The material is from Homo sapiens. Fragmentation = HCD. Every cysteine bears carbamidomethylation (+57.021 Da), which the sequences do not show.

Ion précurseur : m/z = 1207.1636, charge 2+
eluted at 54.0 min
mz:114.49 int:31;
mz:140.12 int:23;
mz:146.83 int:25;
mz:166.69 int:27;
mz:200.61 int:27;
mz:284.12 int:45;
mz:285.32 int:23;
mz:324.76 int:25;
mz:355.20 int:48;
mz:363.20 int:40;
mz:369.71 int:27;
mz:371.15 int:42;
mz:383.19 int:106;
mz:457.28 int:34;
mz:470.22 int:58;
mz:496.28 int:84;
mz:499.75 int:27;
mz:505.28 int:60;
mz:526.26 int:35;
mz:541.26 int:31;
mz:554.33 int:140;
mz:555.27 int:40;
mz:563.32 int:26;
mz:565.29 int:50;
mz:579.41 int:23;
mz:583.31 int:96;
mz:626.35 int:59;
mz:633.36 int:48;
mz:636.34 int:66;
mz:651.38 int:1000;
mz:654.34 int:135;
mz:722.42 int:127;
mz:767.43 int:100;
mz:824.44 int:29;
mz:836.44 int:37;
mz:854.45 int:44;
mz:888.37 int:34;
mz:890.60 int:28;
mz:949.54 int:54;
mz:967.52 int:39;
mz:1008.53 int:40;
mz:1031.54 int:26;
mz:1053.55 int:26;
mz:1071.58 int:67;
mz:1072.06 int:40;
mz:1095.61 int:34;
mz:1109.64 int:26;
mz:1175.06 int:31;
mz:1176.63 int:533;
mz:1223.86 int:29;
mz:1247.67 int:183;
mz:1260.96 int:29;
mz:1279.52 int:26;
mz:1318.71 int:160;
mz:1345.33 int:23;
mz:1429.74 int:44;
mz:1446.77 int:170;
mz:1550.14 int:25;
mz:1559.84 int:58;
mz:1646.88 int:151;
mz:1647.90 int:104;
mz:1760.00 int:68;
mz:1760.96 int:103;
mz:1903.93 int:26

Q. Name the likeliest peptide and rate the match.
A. ALSPEGVLSIQAAPASAQAPPPAAAK (90%)

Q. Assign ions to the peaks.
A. 284.12 -> internal PEG; 363.20 -> internal APPP; 371.15 -> internal SPEG; 383.19 -> internal PEGV; 457.28 -> y5; 496.28 -> internal PEGVL; 505.28 -> internal PPPAAA; 554.33 -> y6; 555.27 -> b6; 636.34 -> b7-H2O; 651.38 -> y7; 654.34 -> b7; 722.42 -> y8; 767.43 -> b8; 836.44 -> b9-H2O; 854.45 -> b9; 949.54 -> b10-H2O; 1008.53 -> y11; 1071.58 -> y23²⁺; 1095.61 -> b11; 1176.63 -> y13; 1247.67 -> y14; 1318.71 -> y15; 1429.74 -> y16-NH3; 1446.77 -> y16; 1559.84 -> y17; 1646.88 -> y18; 1760.00 -> y19

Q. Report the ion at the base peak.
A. m/z 651.38: y7, the last 7 residues (PPPAAAK), charge 1+.

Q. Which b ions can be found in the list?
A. b6, b7, b8, b9 and b11.

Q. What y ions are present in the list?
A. y5, y6, y7, y8, y11, y13, y14, y15, y16, y17, y18, y19 and y23.

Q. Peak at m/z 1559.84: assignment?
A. At m/z 1559.84 the ion is y17, which denotes the last 17 residues (IQAAPASAQAPPPAAAK), charge 1+.